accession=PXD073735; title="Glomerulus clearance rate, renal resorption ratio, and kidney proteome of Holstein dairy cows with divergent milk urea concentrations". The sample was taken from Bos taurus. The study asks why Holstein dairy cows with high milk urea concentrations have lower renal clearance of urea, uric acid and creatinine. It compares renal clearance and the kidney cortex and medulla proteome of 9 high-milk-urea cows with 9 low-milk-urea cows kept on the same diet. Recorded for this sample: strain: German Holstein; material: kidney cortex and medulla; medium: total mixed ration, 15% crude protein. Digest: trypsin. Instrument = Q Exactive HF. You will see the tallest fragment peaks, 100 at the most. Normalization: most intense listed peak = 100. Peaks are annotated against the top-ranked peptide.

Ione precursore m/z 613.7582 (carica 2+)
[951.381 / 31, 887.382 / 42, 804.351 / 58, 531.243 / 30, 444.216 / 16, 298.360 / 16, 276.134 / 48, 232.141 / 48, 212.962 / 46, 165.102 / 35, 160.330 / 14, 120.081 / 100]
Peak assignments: 120.08 F immonium, 232.14 y2+, 276.13 b2+, 444.22 y4+, 531.24 y5+, 804.35 y8+, 887.38 y9-CH4SO+, 951.38 y9+
Peptide call: FQM(ox)GTDSPDGR
Confidence: 0.99
Mods: oxidation on M3
Error: -1.2 ppm
Bonds covered: 5 of 10
Organism: Bos taurus
Neutral mass: 1225.502 Da